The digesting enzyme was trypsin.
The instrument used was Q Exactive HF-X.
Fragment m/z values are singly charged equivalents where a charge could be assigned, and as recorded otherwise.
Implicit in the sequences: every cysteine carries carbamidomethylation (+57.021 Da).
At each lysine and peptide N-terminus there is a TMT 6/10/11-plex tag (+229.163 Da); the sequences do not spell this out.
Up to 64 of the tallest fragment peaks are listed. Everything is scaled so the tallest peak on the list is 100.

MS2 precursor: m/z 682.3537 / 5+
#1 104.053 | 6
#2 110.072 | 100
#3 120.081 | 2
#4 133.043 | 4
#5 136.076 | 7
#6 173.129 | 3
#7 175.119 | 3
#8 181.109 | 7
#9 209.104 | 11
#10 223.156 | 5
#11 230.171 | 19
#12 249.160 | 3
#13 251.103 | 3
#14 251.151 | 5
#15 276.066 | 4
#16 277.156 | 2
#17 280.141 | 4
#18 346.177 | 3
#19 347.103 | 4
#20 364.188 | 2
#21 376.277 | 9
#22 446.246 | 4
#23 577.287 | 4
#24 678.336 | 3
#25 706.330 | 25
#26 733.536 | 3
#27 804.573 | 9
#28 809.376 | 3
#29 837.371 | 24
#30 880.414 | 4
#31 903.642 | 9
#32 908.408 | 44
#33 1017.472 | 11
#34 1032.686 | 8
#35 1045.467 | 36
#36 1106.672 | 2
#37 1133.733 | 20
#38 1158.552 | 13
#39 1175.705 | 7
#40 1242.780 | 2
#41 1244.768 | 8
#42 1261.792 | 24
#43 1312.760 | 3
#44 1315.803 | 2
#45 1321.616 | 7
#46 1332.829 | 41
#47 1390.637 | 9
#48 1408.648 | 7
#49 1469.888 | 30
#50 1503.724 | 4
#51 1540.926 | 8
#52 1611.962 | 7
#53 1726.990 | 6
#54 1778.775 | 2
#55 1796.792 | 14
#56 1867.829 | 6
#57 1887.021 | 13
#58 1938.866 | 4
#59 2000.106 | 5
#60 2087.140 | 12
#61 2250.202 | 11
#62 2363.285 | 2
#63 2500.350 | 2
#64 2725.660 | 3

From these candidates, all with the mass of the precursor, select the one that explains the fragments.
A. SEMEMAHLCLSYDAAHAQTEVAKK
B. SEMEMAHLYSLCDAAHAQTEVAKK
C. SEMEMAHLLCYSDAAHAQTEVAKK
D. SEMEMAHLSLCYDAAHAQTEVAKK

Option: B; peptide: SEMEMAHLYSLCDAAHAQTEVAKK. Matched b and y ions by option: 25 for A, 30 for B, 25 for C and 25 for D.

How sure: 0.99
Peak labels:
* 376.277 = y1
* 733.536 = y2
* 804.573 = y3
* 903.642 = y4
* 1032.686 = y5
* 1133.733 = y6
* 1261.792 = y7
* 1332.829 = y8
* 1469.888 = y9
* 1540.926 = y10
* 1611.962 = y11
* 1726.990 = y12
* 1887.021 = y13
* 2000.106 = y14
* 2087.140 = y15
* 2250.202 = y16
* 2363.285 = y17
* 2500.350 = y18
* 446.246 = b2
* 577.287 = b3
* 706.330 = b4
* 837.371 = b5
* 908.408 = b6
* 1045.467 = b7
* 1158.552 = b8
* 1321.616 = b9
* 1408.648 = b10
* 1796.792 = b13
* 1867.829 = b14
* 1938.866 = b15
* 1244.768 = y7-NH3
* 1315.803 = y8-NH3
* 1390.637 = b10-H2O
* 1503.724 = b11-H2O
* 1778.775 = b13-H2O
* 678.336 = a4
* 809.376 = a5
* 880.414 = a6
* 1017.472 = a7
* 181.109 = internal AH-CO
* 209.104 = internal AH
* 223.156 = internal HL-CO
* 249.160 = internal LY-CO
* 251.103 = internal YS
* 251.151 = internal HL
* 276.066 = internal CD
* 277.156 = internal LY
* 280.141 = internal AAH
* 346.177 = internal LYS-H2O
* 347.103 = internal CDA
* 364.188 = internal LYS
* 104.053 = imm M
* 110.072 = imm H
* 133.043 = imm C(cam)
* 136.076 = imm Y
* 230.171 = cleaved tag